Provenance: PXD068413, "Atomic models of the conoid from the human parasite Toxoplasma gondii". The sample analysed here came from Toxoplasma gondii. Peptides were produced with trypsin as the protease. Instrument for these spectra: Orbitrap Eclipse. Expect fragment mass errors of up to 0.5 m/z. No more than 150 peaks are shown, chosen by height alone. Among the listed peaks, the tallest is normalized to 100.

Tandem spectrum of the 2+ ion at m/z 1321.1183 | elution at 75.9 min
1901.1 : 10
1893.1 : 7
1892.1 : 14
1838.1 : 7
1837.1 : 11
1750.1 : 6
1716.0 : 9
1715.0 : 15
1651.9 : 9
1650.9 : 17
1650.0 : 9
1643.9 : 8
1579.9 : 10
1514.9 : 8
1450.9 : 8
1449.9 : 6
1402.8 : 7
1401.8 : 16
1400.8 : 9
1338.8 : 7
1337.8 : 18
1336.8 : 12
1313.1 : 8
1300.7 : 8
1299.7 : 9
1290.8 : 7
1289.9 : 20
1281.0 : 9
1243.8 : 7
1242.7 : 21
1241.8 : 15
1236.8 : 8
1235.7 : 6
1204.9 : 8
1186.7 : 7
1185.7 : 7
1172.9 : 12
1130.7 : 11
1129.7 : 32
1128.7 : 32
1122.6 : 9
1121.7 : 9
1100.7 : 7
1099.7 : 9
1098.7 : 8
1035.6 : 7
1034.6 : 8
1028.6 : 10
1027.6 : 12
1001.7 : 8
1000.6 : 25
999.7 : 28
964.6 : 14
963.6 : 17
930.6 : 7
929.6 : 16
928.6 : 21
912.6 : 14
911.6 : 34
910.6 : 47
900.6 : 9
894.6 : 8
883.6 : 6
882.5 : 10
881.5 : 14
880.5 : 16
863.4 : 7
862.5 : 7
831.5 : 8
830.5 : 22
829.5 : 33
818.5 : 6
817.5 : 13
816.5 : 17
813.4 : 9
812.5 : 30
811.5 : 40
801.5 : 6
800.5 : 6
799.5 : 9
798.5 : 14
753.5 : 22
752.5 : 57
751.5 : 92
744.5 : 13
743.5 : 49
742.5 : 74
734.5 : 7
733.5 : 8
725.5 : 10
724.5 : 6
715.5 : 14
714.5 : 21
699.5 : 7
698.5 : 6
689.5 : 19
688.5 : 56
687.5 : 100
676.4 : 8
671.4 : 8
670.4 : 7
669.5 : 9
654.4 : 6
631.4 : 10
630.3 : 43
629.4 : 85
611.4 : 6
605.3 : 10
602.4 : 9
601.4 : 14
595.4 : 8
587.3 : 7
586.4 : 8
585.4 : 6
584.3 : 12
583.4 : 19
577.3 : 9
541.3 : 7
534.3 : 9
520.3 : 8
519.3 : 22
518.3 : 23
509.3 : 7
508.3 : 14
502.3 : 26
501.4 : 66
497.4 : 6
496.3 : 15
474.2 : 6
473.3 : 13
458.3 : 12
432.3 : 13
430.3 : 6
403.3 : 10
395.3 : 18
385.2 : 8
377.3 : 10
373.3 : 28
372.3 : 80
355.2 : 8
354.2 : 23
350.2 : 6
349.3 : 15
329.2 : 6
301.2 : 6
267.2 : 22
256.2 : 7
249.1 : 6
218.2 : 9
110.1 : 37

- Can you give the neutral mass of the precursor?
  2640.222 Da, i.e. (m/z − 1.00728) × 2.

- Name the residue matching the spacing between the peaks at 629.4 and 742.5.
  The spacing of 113.1 matches leucine or isoleucine (L/I), whose residue mass is 113.1.

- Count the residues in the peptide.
  24 residues.

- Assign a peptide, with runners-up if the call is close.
  AYHEQLSVAEITNSAFEPASM[+15.9949]MAK (prob. 0.90); alternatively AYHEQLSVAEITNSAFEPASMM[+15.9949]AK (prob. 0.10)
The peaks do not settle the modification site.

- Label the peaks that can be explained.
  imm(H): 110.1
y2: 218.2
y3: 349.3
b3-H2O: 354.2
b3: 372.3
b3 M+1: 373.3
a4: 473.3
y4: 496.3
y4 M+1: 497.4
b4: 501.4
b4 M+1: 502.3
y5: 583.4
a5: 601.4
b5-H2O: 611.4
b5: 629.4
b5 M+1: 630.3
y6: 654.4
a6: 714.5
b6-H2O: 724.5
b6-NH3: 725.5
y7-H2O: 733.5
b6: 742.5
y7: 751.5
y7 M+1: 752.5
a7: 801.5
b7-H2O: 811.5
b7: 829.5
b7 M+1: 830.5
y8-H2O: 862.5
y8: 880.5
a8: 900.6
b8-H2O: 910.6
b8-H2O M+1: 911.6
b8: 928.6
b9: 999.7
y9: 1027.6
y9 M+1: 1028.6
y10: 1098.7
b10: 1128.7
y11: 1185.7
b11: 1241.8
y12: 1299.7
y12 M+1: 1300.7
y13: 1400.8

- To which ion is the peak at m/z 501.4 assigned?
  Identity of m/z 501.4: b4 - the first 4 residues (AYHE), charge 1+.

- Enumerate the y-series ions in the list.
  y2, y3, y4, y5, y6, y7, y8, y9, y10, y11, y12 and y13.

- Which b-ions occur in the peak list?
  b3, b4, b5, b6, b7, b8, b9, b10 and b11.